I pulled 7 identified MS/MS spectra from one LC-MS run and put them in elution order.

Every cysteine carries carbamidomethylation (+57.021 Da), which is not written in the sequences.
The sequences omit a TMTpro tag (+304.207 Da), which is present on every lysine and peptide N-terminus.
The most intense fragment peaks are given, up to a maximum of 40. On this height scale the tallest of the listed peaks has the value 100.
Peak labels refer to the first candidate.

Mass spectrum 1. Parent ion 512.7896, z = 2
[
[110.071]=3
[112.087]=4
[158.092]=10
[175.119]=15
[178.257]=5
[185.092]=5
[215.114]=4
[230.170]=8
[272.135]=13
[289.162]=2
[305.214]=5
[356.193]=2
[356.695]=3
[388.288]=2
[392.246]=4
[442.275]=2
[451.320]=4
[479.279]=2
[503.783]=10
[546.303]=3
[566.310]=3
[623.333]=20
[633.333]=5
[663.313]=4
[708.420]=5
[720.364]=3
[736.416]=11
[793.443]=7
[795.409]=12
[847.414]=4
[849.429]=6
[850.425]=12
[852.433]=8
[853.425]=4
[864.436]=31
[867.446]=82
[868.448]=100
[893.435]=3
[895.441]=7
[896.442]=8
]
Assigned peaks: 175.119 y1 +R; 289.162 y3 +GG; 546.303 y6 +SGL; 633.333 y7 +S; 392.246 b1 +S; 479.279 b2 +S; 566.310 b3 +S; 623.333 b4 +G; 736.416 b5 +L; 793.443 b6 +G; 158.092 y1-NH3; 215.114 y2-NH3; 272.135 y3-NH3; 708.420 a5; 503.783 precursor-H2O 2+; 112.087 Imm-R-NH3; 305.214 tag ion
Rank 1: SSSGLGGR (very strong, 99%)
Calculated monoisotopic mass: 1023.5634 Da
Neutral mass: 1023.565 Da

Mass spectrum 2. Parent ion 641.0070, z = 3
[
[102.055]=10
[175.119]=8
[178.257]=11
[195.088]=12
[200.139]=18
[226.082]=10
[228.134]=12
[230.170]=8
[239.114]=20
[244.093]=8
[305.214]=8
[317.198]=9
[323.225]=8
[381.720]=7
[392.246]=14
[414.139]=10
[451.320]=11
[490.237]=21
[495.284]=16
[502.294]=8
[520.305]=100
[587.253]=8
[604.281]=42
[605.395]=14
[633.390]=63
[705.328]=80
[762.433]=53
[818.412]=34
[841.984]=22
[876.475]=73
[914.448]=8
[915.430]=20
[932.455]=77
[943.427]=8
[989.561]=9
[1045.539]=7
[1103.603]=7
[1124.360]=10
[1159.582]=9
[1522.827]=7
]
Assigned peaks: 175.119 y1 +R; 490.237 y5; 604.281 y6 +N; 705.328 y7 +T; 818.412 y8 +L; 932.455 y9 +N; 1045.539 y10 +I; 1159.582 y11 +N; 392.246 b1 +S; 520.305 b2 +Q; 633.390 b3 +I; 762.433 b4 +E; 876.475 b5 +N; 989.561 b6 +I; 1103.603 b7 +N; 587.253 y6-NH3; 914.448 y9-H2O; 915.430 y9-NH3; 502.294 b2-H2O; 605.395 a3; 200.139 internal NI-CO; 226.082 internal EN-H2O; 228.134 internal NI; 244.093 internal EN; 102.055 Imm-E; 305.214 tag ion
Rank 1: SQIENINLTNGNSGR (very strong, 99%)
Calculated monoisotopic mass: 1919.9986 Da
Neutral mass: 1919.999 Da

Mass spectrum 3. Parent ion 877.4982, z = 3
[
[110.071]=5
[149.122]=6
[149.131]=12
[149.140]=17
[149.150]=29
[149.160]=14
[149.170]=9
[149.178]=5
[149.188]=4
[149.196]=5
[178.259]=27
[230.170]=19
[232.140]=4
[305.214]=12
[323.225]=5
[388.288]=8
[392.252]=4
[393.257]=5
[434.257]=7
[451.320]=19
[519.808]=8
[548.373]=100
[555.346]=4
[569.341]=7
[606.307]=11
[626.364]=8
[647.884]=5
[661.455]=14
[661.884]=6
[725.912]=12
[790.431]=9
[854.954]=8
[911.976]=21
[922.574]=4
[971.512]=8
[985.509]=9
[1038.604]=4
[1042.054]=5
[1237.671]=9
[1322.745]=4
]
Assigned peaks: 451.320 y1 +K; 548.373 y2 +P; 661.455 y3 +L; 922.574 y5 +NF; 434.257 b1 +E; 606.307 b3 +GD; 1038.604 b4 +K; 519.808 b4 2+; 569.341 b5 2+ +V; 626.364 b6 2+ +N; 1322.745 b7 +A; 661.884 b7 2+; 725.912 b8 2+ +Q; 790.431 b9 2+ +E; 854.954 b10 2+ +E; 911.976 b11 2+ +N; 985.509 b12 2+ +F; 1042.054 b13 2+ +L; 305.214 tag ion
Rank 1: EGDKVNAQEENFLPK (strong, 90%)
Calculated monoisotopic mass: 2629.4533 Da
Neutral mass: 2629.473 Da

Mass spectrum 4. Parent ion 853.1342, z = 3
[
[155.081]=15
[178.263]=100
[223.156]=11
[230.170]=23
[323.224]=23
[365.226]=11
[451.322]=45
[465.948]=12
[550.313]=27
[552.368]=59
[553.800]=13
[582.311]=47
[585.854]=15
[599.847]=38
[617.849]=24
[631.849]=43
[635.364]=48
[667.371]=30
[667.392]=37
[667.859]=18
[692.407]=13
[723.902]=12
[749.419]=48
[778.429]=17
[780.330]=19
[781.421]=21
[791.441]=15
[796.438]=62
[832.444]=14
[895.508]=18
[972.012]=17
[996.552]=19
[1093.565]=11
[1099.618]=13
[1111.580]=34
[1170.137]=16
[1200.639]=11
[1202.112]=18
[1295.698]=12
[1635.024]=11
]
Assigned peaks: 451.322 y1 +K; 552.368 y2 +T; 667.392 y3 +D; 796.438 y4 +E; 895.508 y5 +V; 996.552 y6 +T; 1111.580 y7 +D; 1295.698 y9 +AI; 553.800 b8 2+; 582.311 b9 2+ +G; 631.849 b10 2+ +V; 667.371 b11 2+ +A; 723.902 b12 2+ +I; 781.421 b13 2+ +D; 778.429 y4-H2O; 1093.565 y7-H2O; 1099.618 b9-CH4SO
Rank 1: VRGDVGM[Oxidation]AGVAIDTVEDTK (very strong, 99%)
Calculated monoisotopic mass: 2556.3714 Da
Neutral mass: 2556.381 Da

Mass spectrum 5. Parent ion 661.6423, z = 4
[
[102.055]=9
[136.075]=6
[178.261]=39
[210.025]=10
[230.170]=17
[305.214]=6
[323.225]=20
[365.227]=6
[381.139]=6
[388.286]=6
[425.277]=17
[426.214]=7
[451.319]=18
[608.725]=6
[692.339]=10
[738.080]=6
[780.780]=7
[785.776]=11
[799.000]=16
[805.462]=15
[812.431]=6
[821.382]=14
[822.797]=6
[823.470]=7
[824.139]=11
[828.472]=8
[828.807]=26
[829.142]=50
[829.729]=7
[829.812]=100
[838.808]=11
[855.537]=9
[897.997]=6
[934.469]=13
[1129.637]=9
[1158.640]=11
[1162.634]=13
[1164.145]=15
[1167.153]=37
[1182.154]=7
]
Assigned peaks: 451.319 y1 +K; 425.277 y4 2+ +RIE; 799.000 y8 2+; 855.537 y9 2+ +I; 692.339 b3 +EEE; 821.382 b4 +E; 934.469 b5 +L; 897.997 b10 2+; 102.055 Imm-E; 305.214 tag ion
Rank 1: EEEELISLKDRIEK (strong, 90%)
Calculated monoisotopic mass: 2642.5312 Da
Neutral mass: 2642.540 Da

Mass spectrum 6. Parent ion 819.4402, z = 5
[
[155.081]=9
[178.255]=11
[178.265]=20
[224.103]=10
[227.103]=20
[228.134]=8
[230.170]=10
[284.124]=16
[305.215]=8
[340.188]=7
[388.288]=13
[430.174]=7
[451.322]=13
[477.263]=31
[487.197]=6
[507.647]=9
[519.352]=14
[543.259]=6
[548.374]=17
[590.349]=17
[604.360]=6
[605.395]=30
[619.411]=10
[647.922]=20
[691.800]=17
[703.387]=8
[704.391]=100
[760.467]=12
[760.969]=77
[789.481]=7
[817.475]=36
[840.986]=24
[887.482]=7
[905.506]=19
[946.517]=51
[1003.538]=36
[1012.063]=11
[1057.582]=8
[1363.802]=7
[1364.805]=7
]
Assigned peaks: 451.322 y1 +K; 548.374 y2 +P; 605.395 y3 +G; 519.352 y4 2+ +K; 619.411 y6 2+ +SL; 647.922 y7 2+ +G; 760.969 y9 2+ +PE; 507.647 y9 3+; 840.986 y10 2+ +C; 905.506 y11 2+ +E; 1012.063 y13 2+ +NV; 477.263 b2 +GD; 590.349 b3 +I; 704.391 b4 +N; 817.475 b5 +I; 946.517 b6 +E; 1003.538 b7 +G; 789.481 a5; 155.081 internal GP; 227.103 internal PE; 228.134 internal IN; 284.124 internal EGP; 340.188 internal PEL; 430.174 internal PSMN; 543.259 internal PSMNI; 305.215 tag ion
Rank 1: GDINIEGPSMNIEGPELNVECPEGSLKGPK (strong, 90%)
Calculated monoisotopic mass: 4092.1329 Da
Neutral mass: 4092.165 Da

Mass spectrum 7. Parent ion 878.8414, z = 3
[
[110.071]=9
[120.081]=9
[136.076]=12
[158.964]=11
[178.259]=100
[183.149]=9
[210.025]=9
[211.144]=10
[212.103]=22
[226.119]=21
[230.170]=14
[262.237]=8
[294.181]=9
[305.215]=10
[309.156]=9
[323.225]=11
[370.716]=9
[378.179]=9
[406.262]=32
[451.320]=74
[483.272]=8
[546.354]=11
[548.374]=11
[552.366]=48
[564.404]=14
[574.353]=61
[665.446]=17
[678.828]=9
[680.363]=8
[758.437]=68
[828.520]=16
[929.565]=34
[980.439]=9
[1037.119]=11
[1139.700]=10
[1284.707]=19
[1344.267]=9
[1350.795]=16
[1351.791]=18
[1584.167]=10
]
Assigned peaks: 451.320 y1 +K; 552.366 y2 +T; 665.446 y3 +L; 828.520 y4 +Y; 929.565 y5 +T; 1139.700 y7 +PI; 1350.795 y9 +PN; 406.262 b1 +T; 574.353 b3 +PA; 758.437 b5 +PS; 1284.707 b10; 546.354 a3; 183.149 internal LP-CO; 211.144 internal LP; 212.103 internal PN; 226.119 internal PQ; 309.156 internal PNP; 136.076 Imm-Y; 305.215 tag ion; 1351.791 y9 isotope
Rank 1: TPAPSPQTSLPNPITYLTK (very strong, 99%)
Calculated monoisotopic mass: 2633.4925 Da
Neutral mass: 2633.502 Da

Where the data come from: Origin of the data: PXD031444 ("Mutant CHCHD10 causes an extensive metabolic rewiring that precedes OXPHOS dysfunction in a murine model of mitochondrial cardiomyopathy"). The sample under study is from Mus musculus. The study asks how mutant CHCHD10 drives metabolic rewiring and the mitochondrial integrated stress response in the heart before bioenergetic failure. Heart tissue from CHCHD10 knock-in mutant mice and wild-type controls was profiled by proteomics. Sample conditions: material: heart. The proteins were cleaved with trypsin. Tandem mass spectra were obtained on Orbitrap Fusion Lumos by means of HCD fragmentation.